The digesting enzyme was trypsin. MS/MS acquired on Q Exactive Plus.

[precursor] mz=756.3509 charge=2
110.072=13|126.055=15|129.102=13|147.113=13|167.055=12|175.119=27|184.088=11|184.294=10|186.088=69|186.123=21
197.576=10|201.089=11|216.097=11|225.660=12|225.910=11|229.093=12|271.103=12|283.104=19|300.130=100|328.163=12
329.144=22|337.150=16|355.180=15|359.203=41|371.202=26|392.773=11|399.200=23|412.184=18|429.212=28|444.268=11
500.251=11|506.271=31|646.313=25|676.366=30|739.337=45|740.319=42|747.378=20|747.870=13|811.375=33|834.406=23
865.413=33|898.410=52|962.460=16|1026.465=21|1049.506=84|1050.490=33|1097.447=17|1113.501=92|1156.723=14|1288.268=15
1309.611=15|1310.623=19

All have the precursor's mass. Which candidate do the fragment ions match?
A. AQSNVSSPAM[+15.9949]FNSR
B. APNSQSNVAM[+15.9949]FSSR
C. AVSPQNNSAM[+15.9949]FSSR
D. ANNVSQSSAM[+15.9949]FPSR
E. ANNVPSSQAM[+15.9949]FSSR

Best fit: D
Matches (b and y ions) = 2 for A, 1 for B, 1 for C, 10 for D and 5 for E.

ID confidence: high, 99%
Peak assignments: y1+ 175.119, y3+ 359.203, y4+ 506.271, y7+ 811.375, y8+ 898.410, y9+ 1026.465, y10+ 1113.501, b2+ 186.088, b3+ 300.130, b4+ 399.200, y7-CH4SO+ 747.378, y8-CH4SO+ 834.406, y10-CH4SO+ 1049.506, b3-NH3+ 283.104, a4+ 371.202, int(NNV) 328.163, int(NVSQ) 429.212